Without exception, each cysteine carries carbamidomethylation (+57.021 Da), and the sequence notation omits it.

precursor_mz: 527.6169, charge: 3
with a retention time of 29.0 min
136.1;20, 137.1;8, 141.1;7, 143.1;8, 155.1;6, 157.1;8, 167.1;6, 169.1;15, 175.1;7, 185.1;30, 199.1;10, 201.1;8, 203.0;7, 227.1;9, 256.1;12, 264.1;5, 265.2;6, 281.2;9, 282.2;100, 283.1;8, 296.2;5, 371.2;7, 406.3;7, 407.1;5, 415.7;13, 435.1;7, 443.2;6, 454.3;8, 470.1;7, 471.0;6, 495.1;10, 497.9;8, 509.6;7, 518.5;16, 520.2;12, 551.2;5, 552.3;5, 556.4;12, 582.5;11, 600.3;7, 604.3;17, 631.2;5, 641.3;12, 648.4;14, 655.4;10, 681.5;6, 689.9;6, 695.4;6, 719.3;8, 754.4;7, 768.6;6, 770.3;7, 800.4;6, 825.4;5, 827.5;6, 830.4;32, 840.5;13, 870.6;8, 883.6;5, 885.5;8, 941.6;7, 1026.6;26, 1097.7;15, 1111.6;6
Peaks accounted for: 185.1 is y1 | 282.2 is y2 | 199.1 is y3^2+ | 454.3 is y4 | 551.2 is y5 | 885.5 is y8 | 443.2 is y8^2+ | 1111.6 is y10 | 556.4 is y10^2+ | 203.0 is b2 | 371.2 is b4 | 470.1 is b5 | 167.1 is y1-H2O | 265.2 is y2-NH3 | 256.1 is b3-H2O | 641.3 is b13-H2O^2+ | 175.1 is a2
Plausible peptides:
1. TTAPVPEPTK(+8)PGDPR(+10) [0.99]
Backbone bonds with an ion: 9 of 14
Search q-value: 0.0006
Source protein: Zinc finger CCCH domain-containing protein 18 (ZC3H18, Q86VM9)
Location: 652-666
Organism: Homo sapiens
Residues the ladder does not order: A3-P4, P6-E7, P8-K10

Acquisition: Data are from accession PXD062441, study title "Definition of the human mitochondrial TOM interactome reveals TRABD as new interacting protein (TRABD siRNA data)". The specimen is from Homo sapiens. Sample conditions: strain: HEK293 Flp-In T-REx; material: whole cell lysate; medium: SILAC DMEM high glucose with 10% dialyzed FBS; time: 72 h after siRNA transfection; silac mix: TRABD siRNA versus non-targeting siRNA. The proteins underwent trypsin digestion. Instrument: Orbitrap Ascend; fragmentation: HCD. Fragments were measured at unit resolution, so match them within 0.5 m/z.